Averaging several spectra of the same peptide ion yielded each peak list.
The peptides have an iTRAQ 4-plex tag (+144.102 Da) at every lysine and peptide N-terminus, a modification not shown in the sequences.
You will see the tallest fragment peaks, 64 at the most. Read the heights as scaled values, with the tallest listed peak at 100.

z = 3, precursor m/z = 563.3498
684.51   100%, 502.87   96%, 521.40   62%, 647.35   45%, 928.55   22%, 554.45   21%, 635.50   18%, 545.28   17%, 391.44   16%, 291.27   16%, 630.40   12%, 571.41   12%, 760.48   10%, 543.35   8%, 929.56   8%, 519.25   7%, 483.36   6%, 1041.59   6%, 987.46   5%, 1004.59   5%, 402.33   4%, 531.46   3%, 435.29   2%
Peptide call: ILSLLPFLNNQK
Confidence: highly likely
Close rivals: none in contention
Modifications: only the fixed ones; Monoisotopic mass: 1687.0276 Da; Share of listed intensity explained: 89%; Protein: Small ribosomal subunit protein bS18c (rps18, P56807); Location: 71-82; Residues the ladder does not order: I1-L4
Marked peaks:
684.51   100% b5, 502.87   96% y7^2, 521.40   62% b8^2, 647.35   45% y4, 928.55   22% b7, 554.45   21% n/a, 635.50   18% b10^2, 545.28   17% n/a, 391.44   16% b6^2, 291.27   16% y1, 630.40   12% y4-NH3, 571.41   12% b4, 760.48   10% y5, 543.35   8% a4, 929.56   8% b7 13C, 519.25   7% n/a, 483.36   6% n/a, 1041.59   6% b8, 987.46   5% y7-NH3, 1004.59   5% y7, 402.33   4% y2-NH3, 531.46   3% n/a, 435.29   2% n/a

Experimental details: The origin of the sample is Arabidopsis thaliana. Which fragmentation method? CID. Fragment masses are of low resolution, good to about 0.5 m/z.